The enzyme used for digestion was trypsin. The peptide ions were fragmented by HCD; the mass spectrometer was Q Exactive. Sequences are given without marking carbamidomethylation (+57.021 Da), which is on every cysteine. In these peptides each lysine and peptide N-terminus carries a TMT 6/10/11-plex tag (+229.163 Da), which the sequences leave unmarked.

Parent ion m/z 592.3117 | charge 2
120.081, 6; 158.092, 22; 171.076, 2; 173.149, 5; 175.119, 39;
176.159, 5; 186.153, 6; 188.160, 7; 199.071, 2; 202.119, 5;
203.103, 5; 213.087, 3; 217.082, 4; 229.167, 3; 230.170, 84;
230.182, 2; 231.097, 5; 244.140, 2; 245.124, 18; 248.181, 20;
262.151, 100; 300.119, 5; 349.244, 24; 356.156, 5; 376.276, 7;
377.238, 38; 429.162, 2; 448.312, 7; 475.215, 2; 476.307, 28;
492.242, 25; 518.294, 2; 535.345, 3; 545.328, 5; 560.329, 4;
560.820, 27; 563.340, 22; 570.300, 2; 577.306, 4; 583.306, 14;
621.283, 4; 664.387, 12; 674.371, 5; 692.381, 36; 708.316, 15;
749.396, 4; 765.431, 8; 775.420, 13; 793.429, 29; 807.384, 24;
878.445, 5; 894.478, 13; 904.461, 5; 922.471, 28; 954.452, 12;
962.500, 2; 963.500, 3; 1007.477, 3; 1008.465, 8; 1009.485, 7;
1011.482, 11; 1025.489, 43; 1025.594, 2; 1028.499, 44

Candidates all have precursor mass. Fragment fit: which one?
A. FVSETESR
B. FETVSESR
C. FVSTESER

A, sequence FVSETESR. b and y ions with a match: 12 for A, 7 for B and 10 for C.

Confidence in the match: very high
What each peak is: {"120.081": "imm(F)", "158.092": "y1-NH3", "175.119": "y1", "199.071": "int SE-H2O", "203.103": "int ET-CO", "213.087": "int ET-H2O", "217.082": "int SE", "230.170": "whole tag", "231.097": "int ET", "244.140": "y2-H2O", "245.124": "y2-NH3", "262.151": "y2", "349.244": "a1", "377.238": "b1", "448.312": "a2", "475.215": "y4-NH3", "476.307": "b2", "492.242": "y4", "535.345": "a3", "545.328": "b3-H2O", "563.340": "b3", "583.306": "precursor-H2O^2", "621.283": "y5", "664.387": "a4", "674.371": "b4-H2O", "692.381": "b4", "708.316": "y6", "765.431": "a5", "775.420": "b5-H2O", "793.429": "b5", "807.384": "y7", "894.478": "a6", "904.461": "b6-H2O", "922.471": "b6"}